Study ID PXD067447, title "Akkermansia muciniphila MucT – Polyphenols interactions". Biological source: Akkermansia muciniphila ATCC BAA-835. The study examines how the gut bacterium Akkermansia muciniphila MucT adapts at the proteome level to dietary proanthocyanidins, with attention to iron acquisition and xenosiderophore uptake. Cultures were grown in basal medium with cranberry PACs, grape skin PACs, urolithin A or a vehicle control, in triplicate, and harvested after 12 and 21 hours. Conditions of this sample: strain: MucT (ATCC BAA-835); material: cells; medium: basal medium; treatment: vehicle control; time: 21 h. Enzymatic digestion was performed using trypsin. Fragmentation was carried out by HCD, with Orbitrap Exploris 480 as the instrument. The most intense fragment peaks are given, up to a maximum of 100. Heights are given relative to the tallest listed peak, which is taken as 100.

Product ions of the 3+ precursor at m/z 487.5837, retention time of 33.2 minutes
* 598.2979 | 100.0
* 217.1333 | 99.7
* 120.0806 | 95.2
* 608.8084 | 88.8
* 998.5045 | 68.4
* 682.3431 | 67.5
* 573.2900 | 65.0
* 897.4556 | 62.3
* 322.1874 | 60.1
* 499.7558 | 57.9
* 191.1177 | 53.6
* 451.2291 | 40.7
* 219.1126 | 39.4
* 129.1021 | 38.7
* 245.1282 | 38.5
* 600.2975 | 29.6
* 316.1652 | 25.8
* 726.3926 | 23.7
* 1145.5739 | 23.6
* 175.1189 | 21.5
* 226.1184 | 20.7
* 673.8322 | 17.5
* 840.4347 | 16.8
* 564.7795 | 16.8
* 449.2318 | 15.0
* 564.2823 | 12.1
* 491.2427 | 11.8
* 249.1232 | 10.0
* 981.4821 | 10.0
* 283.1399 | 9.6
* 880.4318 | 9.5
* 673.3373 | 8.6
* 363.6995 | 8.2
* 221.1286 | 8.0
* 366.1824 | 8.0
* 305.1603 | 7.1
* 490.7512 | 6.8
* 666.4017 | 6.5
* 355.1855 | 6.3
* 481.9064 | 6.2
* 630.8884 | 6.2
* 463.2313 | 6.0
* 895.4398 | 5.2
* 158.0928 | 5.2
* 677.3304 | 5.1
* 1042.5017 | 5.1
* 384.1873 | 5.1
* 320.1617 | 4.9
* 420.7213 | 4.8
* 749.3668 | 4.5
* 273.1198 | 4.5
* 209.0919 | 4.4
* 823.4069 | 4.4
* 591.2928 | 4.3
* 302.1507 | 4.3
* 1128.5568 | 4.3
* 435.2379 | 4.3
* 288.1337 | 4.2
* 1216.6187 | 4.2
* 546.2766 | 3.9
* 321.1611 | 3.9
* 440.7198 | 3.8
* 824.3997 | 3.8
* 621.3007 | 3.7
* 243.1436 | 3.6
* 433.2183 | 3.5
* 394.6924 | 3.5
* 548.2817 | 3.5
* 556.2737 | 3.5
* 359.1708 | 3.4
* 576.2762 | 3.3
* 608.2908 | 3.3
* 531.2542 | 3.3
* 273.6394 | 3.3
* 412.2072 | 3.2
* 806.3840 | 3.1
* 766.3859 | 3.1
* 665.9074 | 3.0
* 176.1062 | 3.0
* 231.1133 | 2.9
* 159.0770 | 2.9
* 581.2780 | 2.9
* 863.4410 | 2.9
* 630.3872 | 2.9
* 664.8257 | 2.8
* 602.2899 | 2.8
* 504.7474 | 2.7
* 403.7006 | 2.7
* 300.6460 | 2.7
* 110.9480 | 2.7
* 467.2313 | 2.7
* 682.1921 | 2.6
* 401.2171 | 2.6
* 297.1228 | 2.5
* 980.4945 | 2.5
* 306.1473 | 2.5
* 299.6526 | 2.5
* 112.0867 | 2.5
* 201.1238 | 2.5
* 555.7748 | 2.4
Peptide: PFAFTGNKFEFR (confident, 99%)
Modifications: none; Calculated mass: 1459.7248 Da; Precursor mass error: +3.0 ppm; Cleavage: one end was not made by the enzyme
Peak labels: Imm-R-NH3 = 112.0867, Imm-F = 120.0806, y1-NH3 = 158.0928, internal TG = 159.0770, y1 = 175.1189, internal FA-CO = 191.1177, a2 = 217.1333, internal FA = 219.1126, internal FT-CO = 221.1286, y3²⁺ = 226.1184, internal FT-H2O = 231.1133, internal NK = 243.1436, b2 = 245.1282, internal FT = 249.1232, internal TGN = 273.1198, internal FTG-H2O = 288.1337, y4²⁺ = 299.6526, internal AFT-H2O = 302.1507, y2-NH3 = 305.1603, internal FTG = 306.1473, b3 = 316.1652, internal AFT = 320.1617, y2 = 322.1874, y5-NH3²⁺ = 355.1855, y5²⁺ = 363.6995, internal FAF = 366.1824, internal TGNK = 401.2171, y6-NH3²⁺ = 412.2072, y6²⁺ = 420.7213, y3-H2O = 433.2183, a4 = 435.2379, y7-NH3²⁺ = 440.7198, y7²⁺ = 449.2318, y3 = 451.2291, b4 = 463.2313, internal FAFT = 467.2313, p-NH3³⁺ = 481.9064, y8-H2O²⁺ = 490.7512, y8-NH3²⁺ = 491.2427, y8²⁺ = 499.7558, b5 = 564.2823, y9-NH3²⁺ = 564.7795, y9²⁺ = 573.2900, y4 = 598.2979, y10-NH3²⁺ = 600.2975, y10²⁺ = 608.8084, b6 = 621.3007, y11-H2O²⁺ = 673.3373, y11-NH3²⁺ = 673.8322, y11²⁺ = 682.3431, y5 = 726.3926, y6-NH3 = 823.4069, y6 = 840.4347, b8 = 863.4410, y7-NH3 = 880.4318, y7 = 897.4556, y8-H2O = 980.4945, y8-NH3 = 981.4821, y8 = 998.5045, y9 = 1145.5739, y10 = 1216.6187